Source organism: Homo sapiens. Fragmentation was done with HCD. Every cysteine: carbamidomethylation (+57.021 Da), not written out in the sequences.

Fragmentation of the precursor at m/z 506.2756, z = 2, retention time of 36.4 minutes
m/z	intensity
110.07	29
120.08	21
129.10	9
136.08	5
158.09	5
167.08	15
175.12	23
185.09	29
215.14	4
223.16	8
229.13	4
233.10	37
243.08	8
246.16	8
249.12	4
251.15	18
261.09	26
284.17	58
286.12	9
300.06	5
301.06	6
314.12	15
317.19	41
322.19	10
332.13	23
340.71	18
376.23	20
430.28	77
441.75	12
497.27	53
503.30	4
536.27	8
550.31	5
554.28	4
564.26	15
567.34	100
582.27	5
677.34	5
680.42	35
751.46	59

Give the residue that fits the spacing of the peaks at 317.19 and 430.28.
That is a gap of 113.09, so it matches leucine or isoleucine (L/I) (residue mass 113.08).

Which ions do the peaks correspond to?
imm. H = 110.07, y1-NH3 = 158.09, y1 = 175.12, int LH-CO = 223.16, y2-NH3 = 229.13, a2 = 233.10, b2-H2O = 243.08, y2 = 246.16, int LH = 251.15, b2 = 261.09, y5^2 = 284.17, b3-H2O = 314.12, y3 = 317.19, int ALH = 322.19, b3 = 332.13, y6^2 = 340.71, y7^2 = 376.23, y4 = 430.28, y8^2 = 441.75, prec-H2O^2 = 497.27, y5-NH3 = 550.31, a5 = 554.28, b5-H2O = 564.26, y5 = 567.34, b5 = 582.27, b6-H2O = 677.34, y6 = 680.42, y7 = 751.46

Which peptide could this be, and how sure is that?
{"EMALHLAAR": 0.99}

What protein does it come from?
Neurogenic locus notch homolog protein 2 (NOTCH2, Q04721), residues 1878 to 1886.

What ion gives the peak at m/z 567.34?
m/z 567.34: y5, the last 5 residues (HLAAR), charge 1+.